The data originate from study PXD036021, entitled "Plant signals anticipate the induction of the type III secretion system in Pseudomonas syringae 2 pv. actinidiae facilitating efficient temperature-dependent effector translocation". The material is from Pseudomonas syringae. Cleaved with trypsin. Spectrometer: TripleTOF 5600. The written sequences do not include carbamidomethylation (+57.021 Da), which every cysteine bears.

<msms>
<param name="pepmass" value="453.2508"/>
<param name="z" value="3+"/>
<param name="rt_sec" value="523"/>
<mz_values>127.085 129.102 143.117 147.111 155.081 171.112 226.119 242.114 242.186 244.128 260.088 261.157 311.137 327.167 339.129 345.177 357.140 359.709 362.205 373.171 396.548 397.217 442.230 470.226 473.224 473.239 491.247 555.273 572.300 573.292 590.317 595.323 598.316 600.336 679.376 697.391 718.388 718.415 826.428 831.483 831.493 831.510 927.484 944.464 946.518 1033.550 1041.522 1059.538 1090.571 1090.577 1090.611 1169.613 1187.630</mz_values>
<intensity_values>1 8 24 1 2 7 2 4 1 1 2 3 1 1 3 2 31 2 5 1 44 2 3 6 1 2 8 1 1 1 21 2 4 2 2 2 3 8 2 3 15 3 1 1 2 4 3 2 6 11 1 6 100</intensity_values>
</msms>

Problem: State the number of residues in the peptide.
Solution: The peptide is 13 residues long.

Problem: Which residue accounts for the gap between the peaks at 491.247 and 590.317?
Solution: Gap 99.070: valine (V), residue mass 99.068.

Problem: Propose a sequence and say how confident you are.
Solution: GIPGSDIKVETNK, 99%

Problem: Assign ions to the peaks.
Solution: 129.102 is y1-H2O, 143.117 is a2, 147.111 is y1, 155.081 is internal-PG, 171.112 is b2, 242.114 is internal-PGS, 242.186 is internal-IK, 244.128 is y2-NH3, 260.088 is internal-GSD, 261.157 is y2, 345.177 is y3-NH3, 357.140 is internal-PGSD, 359.709 is y6(2+), 362.205 is y3, 373.171 is internal-GSDI, 396.548 is y11(3+), 470.226 is internal-PGSDI, 473.239 is y4-H2O, 491.247 is y4, 572.300 is y5-H2O, 573.292 is y5-NH3, 590.317 is y5, 679.376 is precursor(2+), 718.415 is y6, 831.493 is y7, 946.518 is y8, 1033.550 is y9, 1090.571 is y10, 1169.613 is y11-H2O, 1187.630 is y11